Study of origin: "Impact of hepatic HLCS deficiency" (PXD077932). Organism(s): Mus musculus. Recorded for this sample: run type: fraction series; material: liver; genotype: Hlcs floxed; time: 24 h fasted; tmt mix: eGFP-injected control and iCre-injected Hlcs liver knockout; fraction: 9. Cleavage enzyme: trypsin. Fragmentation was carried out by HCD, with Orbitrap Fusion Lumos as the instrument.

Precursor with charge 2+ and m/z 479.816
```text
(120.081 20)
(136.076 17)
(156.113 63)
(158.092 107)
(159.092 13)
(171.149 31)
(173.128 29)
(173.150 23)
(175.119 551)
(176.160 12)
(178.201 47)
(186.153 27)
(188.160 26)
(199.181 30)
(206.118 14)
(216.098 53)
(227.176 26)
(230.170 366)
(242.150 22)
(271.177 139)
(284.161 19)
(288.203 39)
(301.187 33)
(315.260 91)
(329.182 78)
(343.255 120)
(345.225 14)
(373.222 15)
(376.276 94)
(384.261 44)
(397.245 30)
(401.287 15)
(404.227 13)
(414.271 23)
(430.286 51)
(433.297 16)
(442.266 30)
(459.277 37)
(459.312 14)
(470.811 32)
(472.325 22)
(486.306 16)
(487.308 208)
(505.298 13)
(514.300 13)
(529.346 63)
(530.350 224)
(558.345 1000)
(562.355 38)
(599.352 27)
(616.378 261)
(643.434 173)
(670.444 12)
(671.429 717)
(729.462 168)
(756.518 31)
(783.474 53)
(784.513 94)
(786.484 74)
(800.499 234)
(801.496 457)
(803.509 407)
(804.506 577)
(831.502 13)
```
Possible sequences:
#1 (+229.16)-LSGALLR (prob. 0.99)
Molecular formula: C40[13C]4H80N11[15N]O11; Bond coverage: 6 of 6; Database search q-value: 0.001; Organism: Mus musculus; Precursor neutral mass: 957.617 Da
Peak assignments: y1 +R at 175.12; y2 +L at 288.20; y3 +L at 401.29; y4 +A at 472.33; y5 +G at 529.35; y6 +S at 616.38; b1 +(+229.16)-L at 343.26; b2 +S at 430.29; b3 +G at 487.31; b4 +A at 558.35; b5 +L at 671.43; b6 +L at 784.51; y1-17 at 158.09; y2-17 at 271.18; y3-17 at 384.26; y6-17 at 599.35; a1 at 315.26; a3 at 459.31; a4 at 530.35; a5 at 643.43; a6 at 756.52; p-18^2+ at 470.81; internal-LL-28 at 199.18; internal-SGA at 216.10; internal-LL at 227.18; internal-GAL at 242.15; internal-SGAL at 329.18; whole tag at 230.17